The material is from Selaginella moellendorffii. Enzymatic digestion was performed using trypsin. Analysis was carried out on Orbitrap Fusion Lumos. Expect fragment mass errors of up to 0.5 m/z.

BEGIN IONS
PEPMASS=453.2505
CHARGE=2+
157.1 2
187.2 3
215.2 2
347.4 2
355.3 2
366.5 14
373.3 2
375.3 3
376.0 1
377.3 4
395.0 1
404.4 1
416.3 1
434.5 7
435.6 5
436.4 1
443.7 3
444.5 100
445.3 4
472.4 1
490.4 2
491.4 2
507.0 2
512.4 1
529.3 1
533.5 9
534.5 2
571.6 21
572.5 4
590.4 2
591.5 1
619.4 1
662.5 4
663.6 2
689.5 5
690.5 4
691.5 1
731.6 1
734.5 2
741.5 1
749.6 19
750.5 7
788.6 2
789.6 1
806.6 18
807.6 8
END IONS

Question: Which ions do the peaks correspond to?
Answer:
y4+ 434.5
y5+ +V 533.5
y6+ +E 662.5
y7+ +S 749.6
y7++ 375.3
y8+ +G 806.6
b2+ +VG 157.1
b4+ +SE 373.3
y7-H2O++ 366.5
b4-H2O+ 355.3
prec-H2O++ 444.5
y5+ 13C 534.5
y6+ 13C 663.6
y7+ 13C 750.5
y8+ 13C 807.6

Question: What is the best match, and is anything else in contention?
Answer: {"VGSEVSSLK": "high"}

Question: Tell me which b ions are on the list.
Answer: b2 and b4.

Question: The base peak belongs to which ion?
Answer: m/z 444.5 is prec-H2O++: the whole peptide after loss of water.

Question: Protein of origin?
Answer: Enoyl reductase (ER) domain-containing protein (SELMODRAFT_76590, D8QS05), residues 85 to 93 (other genes whose proteins hold it: 1).

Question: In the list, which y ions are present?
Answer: y4, y5, y6, y7 and y8.